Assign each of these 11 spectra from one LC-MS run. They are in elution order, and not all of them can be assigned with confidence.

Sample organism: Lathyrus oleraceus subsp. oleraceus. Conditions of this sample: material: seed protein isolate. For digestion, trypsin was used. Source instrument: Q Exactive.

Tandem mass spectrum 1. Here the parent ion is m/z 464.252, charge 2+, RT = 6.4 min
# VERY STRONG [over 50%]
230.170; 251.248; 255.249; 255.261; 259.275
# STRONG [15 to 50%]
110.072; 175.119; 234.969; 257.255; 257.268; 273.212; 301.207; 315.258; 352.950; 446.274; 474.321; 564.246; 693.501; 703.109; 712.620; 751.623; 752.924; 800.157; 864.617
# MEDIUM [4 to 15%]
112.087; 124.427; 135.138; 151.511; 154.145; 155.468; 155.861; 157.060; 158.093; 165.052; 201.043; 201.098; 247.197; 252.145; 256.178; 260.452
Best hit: no reliable match

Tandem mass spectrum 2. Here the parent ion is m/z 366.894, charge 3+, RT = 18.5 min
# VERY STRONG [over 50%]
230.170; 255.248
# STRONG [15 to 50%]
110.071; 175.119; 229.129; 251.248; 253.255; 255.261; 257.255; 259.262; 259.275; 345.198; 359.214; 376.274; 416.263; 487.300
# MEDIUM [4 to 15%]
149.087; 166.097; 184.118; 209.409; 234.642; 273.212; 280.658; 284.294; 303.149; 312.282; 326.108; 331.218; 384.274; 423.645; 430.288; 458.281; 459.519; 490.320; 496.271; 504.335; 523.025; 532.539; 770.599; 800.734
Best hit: no reliable match

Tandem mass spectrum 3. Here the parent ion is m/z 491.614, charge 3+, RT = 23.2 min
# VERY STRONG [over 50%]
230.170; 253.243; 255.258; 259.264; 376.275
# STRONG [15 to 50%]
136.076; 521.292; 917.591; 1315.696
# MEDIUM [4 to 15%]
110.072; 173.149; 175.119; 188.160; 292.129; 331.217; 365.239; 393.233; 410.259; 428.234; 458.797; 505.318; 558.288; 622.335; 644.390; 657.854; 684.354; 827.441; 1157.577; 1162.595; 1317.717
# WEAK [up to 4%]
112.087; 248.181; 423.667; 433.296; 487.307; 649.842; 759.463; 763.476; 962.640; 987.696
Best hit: [+229.1629]-YQYQREK[+229.1629]
Match confidence: good, 90%
Modified residues: a TMT 6/10/11-plex tag on the N-terminus and a TMT 6/10/11-plex tag on K7
Formula: C61[13C]8H107N15[15N]2O18
Explained intensity: 33%
Peaks accounted for:
y1	376.275
cleaved tag	230.170
b2	521.292
Imm-Y	136.076
y2	505.318
b1	393.233
y3-NH3	644.390
a1	365.239
b3	684.354
y3++	331.217
Imm-R-NH3	112.087
y2-H2O	487.307

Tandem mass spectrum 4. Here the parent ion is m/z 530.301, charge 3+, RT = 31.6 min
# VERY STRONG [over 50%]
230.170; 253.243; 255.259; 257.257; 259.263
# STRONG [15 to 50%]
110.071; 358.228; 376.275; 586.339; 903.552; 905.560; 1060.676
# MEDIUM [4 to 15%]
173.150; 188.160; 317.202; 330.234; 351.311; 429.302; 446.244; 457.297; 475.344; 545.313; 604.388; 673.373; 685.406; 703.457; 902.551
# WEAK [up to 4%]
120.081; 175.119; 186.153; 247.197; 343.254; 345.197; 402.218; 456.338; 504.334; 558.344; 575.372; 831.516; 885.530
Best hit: [+229.1629]-SEVQFGHAGAK[+229.1629]
Match confidence: good, 90%
Modified residues: a TMT 6/10/11-plex tag on the N-terminus and a TMT 6/10/11-plex tag on K11
Formula: C65[13C]8H115N17[15N]2O20
Explained intensity: 19%
Protein: ATP citrate synthase (KIW84_014433, A0A9D5BMQ5)
Taxon: Pisum sativum
Peaks accounted for:
cleaved tag	230.170
y1	376.275
Imm-H	110.071
b4	673.373
b2	446.244
b3	545.313
y2-H2O	429.302
b1	317.202
y4	575.372
y3	504.334
y4-NH3	558.344
Imm-F	120.081

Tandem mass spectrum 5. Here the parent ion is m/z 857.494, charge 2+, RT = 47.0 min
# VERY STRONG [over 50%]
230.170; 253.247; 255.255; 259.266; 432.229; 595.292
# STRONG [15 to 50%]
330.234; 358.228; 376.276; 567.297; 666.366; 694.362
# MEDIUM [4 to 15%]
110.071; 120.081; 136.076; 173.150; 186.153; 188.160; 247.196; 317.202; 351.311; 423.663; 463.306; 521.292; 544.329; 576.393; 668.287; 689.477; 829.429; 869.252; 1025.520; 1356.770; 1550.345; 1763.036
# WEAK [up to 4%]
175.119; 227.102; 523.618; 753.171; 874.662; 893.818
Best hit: [+229.1629]-QPPESQELLSK[+229.1629]
Match confidence: fair, 80%
Next best: none of these (speculative, 20%)
Peaks accounted for:
cleaved tag	230.170
b1	358.228
a1	330.234
y1	376.276
y2	463.306
y3	576.393
y4	689.477
y10	1356.770
b7	1025.520

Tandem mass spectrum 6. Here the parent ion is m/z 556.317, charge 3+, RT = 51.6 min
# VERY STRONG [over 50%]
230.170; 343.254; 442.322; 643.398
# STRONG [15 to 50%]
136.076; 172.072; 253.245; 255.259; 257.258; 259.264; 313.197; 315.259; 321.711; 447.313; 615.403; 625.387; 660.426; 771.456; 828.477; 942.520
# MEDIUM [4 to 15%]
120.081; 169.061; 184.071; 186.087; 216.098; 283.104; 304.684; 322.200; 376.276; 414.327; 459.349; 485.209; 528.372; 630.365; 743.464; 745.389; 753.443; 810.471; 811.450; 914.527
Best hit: [+229.1629]-ETGLDQYAIAK[+229.1629]
Match confidence: tentative, 50%
Next best: none of these (tentative, 50%)
Peaks accounted for:
cleaved tag	230.170
y2	447.313
Imm-Y	136.076
b5	745.389
b4	630.365
y1	376.276

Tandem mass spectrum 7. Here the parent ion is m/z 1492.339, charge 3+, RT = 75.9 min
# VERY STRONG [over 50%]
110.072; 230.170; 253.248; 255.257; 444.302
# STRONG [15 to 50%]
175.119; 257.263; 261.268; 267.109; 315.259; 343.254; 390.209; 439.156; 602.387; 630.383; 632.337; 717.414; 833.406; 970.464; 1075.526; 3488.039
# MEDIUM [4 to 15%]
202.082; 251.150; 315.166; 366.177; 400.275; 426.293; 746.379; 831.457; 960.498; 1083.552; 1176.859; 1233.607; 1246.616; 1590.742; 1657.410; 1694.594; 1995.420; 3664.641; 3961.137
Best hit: [+229.1629]-LTWSNEDGTGTM[+15.9949]DIHEGDVC[+45.9877]SLGEGSVFYIHSNLESQR
Match confidence: good, 90%
Protein: Cupin type-1 domain-containing protein (KIW84_024656, A0A9D5BCZ9)
Taxon: Pisum sativum
Peaks accounted for:
cleaved tag	230.170
Imm-H	110.072
b2	444.302
b1	343.254
b7	1075.526
y7	833.406
y8	970.464
b4	717.414
y3	390.209
y1	175.119
b3	630.383
int. HEGD	439.156
a1	315.259
a3	602.387
int. HE	267.109
y5	632.337
b5	831.457
int. IH	251.150
b2-H2O	426.293
b6	960.498
int. SNL	315.166
y9	1083.552
y6	746.379
int. SN	202.082
y10	1246.616
int. DIH	366.177

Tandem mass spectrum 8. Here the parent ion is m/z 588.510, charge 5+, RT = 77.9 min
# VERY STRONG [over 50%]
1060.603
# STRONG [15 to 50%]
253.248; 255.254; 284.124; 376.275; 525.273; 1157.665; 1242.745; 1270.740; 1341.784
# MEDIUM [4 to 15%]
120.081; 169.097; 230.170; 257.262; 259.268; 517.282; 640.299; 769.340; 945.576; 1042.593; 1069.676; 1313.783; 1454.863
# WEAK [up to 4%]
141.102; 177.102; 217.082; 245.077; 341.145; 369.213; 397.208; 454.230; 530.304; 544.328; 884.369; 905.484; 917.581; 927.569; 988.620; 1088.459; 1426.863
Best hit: [+229.1629]-TADAK[+229.1629]DPLAIPADLGFDEDC[+45.9877]K[+229.1629]
Match confidence: good, 90%
Protein: NADPH-dependent aldehyde reductase 1 (KIW84_030484, A0A9D4XPH4)
Taxon: Pisum sativum
Peaks accounted for:
b6	1060.603
b9	1341.784
b8	1270.740
int. PAD	284.124
a8	1242.745
y2	525.273
y1	376.275
b7	1157.665
cleaved tag	230.170
b5	945.576
Imm-F	120.081
b3	517.282
y3	640.299
b10	1454.863
a9	1313.783
b6-H2O	1042.593
int. PA	169.097
y4	769.340
int. PA-CO	141.102
y5	884.369
int. DE	245.077
int. DAK[+229.1629]	544.328
a5	917.581
int. PADLG	454.230
y7	1088.459
int. DE-CO	217.082
a10	1426.863
b5-H2O	927.569
int. DPLA	397.208

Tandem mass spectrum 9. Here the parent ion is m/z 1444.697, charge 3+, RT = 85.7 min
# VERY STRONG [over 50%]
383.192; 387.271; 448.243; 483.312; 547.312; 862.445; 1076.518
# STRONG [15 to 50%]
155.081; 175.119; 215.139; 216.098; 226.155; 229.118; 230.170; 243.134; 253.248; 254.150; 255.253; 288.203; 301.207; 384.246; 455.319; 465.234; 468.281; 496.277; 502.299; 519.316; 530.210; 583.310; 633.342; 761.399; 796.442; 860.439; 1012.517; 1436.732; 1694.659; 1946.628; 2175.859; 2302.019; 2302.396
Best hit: [+229.1629]-AM[+15.9949]VPTDSEIENTNISPGVELVESSSSYQM[+15.9949]LTQMDVLR
Match confidence: good, 90%
Modified residues: a TMT 6/10/11-plex tag on the N-terminus, oxidation on M2 and oxidation on M29
Formula: C179[13C]4H300N45[15N]O68S3
Explained intensity: 79%
Protein: CBS domain-containing protein (KIW84_058323, A0A9D4X4N2)
Taxon: Pisum sativum
Peaks accounted for:
b3	547.312
b8	1076.518
b2	448.243
b3-CH4SO	483.312
y3	387.271
y7	862.445
int. PGVE	383.192
b6	860.439
int. PGV	254.150
y1	175.119
a3	519.316
b6-CH4SO	796.442
b2-CH4SO	384.246
int. PG	155.081
b1	301.207
y4	502.299
int. PGVEL	496.277
b8-CH4SO	1012.517
y2	288.203
cleaved tag	230.170
int. EI	243.134
y5	633.342
int. PTDSE	530.210
y6	761.399
int. NT	216.098
int. VE	229.118
int. LT	215.139

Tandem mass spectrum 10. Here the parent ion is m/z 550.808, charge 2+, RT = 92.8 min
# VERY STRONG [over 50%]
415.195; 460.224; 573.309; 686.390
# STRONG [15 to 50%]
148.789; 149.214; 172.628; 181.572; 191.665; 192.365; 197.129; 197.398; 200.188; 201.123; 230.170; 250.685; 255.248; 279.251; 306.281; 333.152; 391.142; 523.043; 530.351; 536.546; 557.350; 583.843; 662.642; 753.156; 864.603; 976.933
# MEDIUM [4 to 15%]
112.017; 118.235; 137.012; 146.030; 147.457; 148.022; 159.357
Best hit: no reliable match

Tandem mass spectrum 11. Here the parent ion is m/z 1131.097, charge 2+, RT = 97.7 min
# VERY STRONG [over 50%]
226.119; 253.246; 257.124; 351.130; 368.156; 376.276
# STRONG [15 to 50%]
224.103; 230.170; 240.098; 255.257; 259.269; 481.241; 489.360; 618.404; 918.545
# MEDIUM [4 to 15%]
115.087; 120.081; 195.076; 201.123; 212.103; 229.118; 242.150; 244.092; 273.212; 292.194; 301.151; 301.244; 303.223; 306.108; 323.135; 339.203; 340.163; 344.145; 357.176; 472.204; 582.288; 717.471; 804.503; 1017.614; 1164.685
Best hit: no peptide assigned